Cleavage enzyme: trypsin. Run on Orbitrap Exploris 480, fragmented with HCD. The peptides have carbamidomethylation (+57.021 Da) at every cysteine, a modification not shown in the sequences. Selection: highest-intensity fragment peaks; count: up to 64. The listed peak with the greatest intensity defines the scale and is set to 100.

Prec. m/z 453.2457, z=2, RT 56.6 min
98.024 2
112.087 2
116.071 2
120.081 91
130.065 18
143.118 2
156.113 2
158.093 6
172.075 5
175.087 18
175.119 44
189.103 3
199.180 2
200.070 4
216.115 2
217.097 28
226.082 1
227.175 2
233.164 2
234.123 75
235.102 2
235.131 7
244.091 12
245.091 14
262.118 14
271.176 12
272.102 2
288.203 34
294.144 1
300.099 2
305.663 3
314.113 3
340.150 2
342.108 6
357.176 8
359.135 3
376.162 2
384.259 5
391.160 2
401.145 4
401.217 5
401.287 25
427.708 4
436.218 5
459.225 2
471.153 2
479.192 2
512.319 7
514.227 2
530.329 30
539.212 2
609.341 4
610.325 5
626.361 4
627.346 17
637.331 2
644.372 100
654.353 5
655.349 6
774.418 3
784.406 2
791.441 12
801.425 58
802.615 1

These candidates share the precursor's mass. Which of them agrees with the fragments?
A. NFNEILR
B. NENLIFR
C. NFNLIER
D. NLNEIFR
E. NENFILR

A, which is NFNEILR. b and y ions matched in the spectrum: 8 for A, 3 for B, 6 for C, 2 for D and 5 for E.

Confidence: 99%
Interpreted peaks:
immonium R-17 112.087
immonium F 120.081
y(1)-17 158.093
y(1) 175.119
internal IL-28 199.180
internal NE-18 226.082
internal IL 227.175
a(2) 234.123
internal NE 244.091
b(2)-17 245.091
b(2) 262.118
y(2)-17 271.176
y(2) 288.203
internal NEI 357.176
b(3)-17 359.135
b(3) 376.162
y(3)-17 384.259
internal FNE 391.160
y(3) 401.287
y(4)-18 512.319
y(4) 530.329
y(5)-18 626.361
y(5)-17 627.346
y(5) 644.372
y(6)-17 774.418
y(6) 791.441